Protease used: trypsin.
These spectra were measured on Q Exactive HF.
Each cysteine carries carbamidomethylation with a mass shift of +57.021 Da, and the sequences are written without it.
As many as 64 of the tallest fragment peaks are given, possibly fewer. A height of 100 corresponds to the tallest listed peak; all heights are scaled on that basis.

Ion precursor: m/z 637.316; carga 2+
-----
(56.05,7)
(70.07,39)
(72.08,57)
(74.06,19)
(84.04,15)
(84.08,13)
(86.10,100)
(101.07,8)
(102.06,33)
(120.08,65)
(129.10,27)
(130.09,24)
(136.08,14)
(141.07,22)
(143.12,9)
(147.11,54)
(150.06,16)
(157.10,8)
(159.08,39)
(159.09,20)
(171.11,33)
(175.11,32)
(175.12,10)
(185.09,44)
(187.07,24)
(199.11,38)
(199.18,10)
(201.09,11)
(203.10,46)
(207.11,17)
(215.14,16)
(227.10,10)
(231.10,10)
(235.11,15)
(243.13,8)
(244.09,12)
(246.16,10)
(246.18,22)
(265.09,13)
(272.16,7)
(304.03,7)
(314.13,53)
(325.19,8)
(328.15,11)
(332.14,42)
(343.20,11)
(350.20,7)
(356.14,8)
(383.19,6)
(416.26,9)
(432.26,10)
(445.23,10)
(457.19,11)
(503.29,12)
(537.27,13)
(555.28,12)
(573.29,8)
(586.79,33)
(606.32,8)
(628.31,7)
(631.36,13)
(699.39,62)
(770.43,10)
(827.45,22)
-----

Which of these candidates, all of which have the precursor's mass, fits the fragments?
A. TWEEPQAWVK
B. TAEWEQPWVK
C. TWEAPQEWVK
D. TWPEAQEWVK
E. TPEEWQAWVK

Answer: E
Per candidate, the matched b and y ions number 6 for A, 4 for B, 4 for C, 5 for D and 9 for E.

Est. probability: 99%
Fragment annotation:
72.08	immonium V
147.11	y1
70.07	immonium P
199.11	b2
586.79	y9 2+
171.11	a2
102.06	immonium E
129.10	y1-H2O
130.09	y1-NH3
246.18	y2
159.09	immonium W
74.06	a1
84.04	immonium E-H2O
631.36	y5
84.08	immonium K-NH3
503.29	y4
328.15	b3
457.19	b4
432.26	y3
356.14	internal-PEE
101.07	immonium Q
628.31	precursor-H2O 2+